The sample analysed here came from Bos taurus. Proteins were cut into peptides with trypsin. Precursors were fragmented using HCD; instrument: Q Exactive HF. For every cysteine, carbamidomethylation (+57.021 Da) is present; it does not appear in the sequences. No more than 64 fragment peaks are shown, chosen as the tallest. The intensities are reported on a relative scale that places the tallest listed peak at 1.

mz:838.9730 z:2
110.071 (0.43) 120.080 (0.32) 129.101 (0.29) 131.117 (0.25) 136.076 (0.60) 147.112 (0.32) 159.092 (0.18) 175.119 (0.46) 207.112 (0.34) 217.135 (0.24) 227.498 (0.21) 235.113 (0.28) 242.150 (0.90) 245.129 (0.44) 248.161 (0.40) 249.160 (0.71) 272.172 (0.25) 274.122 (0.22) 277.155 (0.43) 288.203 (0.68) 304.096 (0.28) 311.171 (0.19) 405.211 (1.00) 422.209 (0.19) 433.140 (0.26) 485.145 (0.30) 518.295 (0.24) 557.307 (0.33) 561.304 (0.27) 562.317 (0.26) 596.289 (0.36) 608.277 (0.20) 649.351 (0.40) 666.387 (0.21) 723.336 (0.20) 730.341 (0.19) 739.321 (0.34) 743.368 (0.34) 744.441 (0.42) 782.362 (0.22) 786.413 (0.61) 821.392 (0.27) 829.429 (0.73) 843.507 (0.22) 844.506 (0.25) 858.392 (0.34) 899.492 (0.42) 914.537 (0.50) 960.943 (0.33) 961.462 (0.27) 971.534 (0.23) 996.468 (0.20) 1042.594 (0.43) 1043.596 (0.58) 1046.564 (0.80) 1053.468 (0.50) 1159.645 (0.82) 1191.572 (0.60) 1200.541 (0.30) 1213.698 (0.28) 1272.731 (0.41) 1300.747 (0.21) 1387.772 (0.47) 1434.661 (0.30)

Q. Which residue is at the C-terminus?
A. The residue is lysine (K).

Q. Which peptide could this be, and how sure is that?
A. YLQIIFLHSNSITK
Certainty: very high
Other contenders: -

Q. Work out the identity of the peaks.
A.
m/z 110.071: imm. H
m/z 120.080: imm. F
m/z 129.101: y1-H2O
m/z 136.076: imm. Y
m/z 147.112: y1
m/z 248.161: y2
m/z 249.160: a2
m/z 277.155: b2
m/z 405.211: b3
m/z 518.295: b4
m/z 562.317: y5
m/z 649.351: y6
m/z 786.413: y7
m/z 899.492: y8
m/z 1046.564: y9
m/z 1159.645: y10
m/z 1272.731: y11
Probable second peptide in the scan: DGMEYPFIGEGEPHVDGEPGDLR [z=3] - y1 175.119, y2 288.203, b3 304.096, b4 433.140, y5 557.307, y7 743.368, y8 858.392, y11 1191.572